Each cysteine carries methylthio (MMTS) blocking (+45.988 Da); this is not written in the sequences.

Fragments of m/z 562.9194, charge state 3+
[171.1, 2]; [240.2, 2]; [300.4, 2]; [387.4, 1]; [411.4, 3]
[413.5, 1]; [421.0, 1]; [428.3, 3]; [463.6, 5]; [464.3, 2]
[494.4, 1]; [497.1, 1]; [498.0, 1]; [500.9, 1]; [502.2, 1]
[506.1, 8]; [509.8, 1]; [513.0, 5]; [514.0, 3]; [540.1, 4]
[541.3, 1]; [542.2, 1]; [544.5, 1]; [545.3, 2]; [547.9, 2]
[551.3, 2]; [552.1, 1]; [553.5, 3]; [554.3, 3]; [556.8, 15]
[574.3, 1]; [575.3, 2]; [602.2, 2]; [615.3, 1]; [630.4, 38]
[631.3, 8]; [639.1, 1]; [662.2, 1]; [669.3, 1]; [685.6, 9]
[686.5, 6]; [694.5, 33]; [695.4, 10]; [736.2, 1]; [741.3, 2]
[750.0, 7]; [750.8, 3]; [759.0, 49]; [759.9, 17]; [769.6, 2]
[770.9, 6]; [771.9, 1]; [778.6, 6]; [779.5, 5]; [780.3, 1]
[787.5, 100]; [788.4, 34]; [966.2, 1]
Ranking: {"LGEQFSVTREECDK": "99%"}
Mods: only the fixed ones
Precursor error: -1.5 ppm
Share of listed intensity explained: 64%
Cleavages seen: 7 of 13
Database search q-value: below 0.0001
From protein: 3-ketoacyl-CoA thiolase, mitochondrial (BEMITA_LOCUS1918, A0A9P0A1J3)
Residues: 170-183
Organism: Bemisia tabaci
Order taken from the database: S6-E10, E11-D13
Fragment matches:
300.4,b3
428.3,b4
540.1,y4
541.3,y4 13C
556.8,y9 2+
630.4,y10 2+
685.6,y11-H2O 2+
694.5,y11 2+
750.0,y12-H2O 2+
759.0,y12 2+
770.9,b13 2+
778.6,y13-H2O 2+
787.5,y13 2+

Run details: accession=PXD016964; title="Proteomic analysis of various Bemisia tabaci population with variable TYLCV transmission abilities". Sampled organism(s): Bemisia tabaci. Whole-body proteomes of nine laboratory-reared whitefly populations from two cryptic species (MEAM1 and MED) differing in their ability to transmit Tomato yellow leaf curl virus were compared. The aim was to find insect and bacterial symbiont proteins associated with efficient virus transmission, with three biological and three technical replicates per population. Recorded for this sample: material: whole adult insects; medium: cotton seedlings. Enzymatic digestion was performed using trypsin. The mass spectrometer used for acquisition was LTQ Orbitrap Velos. Fragment m/z values are accurate only to about 0.5.